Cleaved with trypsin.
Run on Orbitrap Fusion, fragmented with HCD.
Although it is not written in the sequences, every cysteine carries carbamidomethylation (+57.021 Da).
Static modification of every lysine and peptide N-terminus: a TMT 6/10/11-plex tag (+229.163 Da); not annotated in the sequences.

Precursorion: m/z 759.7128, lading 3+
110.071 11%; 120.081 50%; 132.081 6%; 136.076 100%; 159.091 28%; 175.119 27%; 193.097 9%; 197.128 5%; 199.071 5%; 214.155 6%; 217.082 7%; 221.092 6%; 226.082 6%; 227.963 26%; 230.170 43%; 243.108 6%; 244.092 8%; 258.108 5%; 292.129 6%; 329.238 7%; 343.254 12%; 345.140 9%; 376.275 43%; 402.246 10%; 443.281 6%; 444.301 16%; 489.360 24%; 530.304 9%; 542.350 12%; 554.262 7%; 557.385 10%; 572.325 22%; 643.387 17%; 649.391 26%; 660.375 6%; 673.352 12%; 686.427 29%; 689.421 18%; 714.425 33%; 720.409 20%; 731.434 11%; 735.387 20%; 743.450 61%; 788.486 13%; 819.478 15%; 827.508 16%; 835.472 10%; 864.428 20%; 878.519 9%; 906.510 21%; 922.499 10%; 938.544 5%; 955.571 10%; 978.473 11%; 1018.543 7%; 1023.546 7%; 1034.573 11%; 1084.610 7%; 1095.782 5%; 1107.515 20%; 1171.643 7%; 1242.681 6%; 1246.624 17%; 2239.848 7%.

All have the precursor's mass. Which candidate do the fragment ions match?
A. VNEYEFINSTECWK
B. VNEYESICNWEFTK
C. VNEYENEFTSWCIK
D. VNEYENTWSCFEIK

Which one? C, VNEYENEFTSWCIK. Matched b and y ions stand at 6 for A, 6 for B, 13 for C and 8 for D.

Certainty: confident
Peak assignments:
120.08	imm F
136.08	imm Y
159.09	imm W
230.17	cleaved tag
329.24	b1
376.28	y1
443.28	b2
489.36	y2
572.33	b3
649.39	y3
735.39	b4
835.47	y4
864.43	b5
922.50	y5
978.47	b6
1023.55	y6
1107.52	b7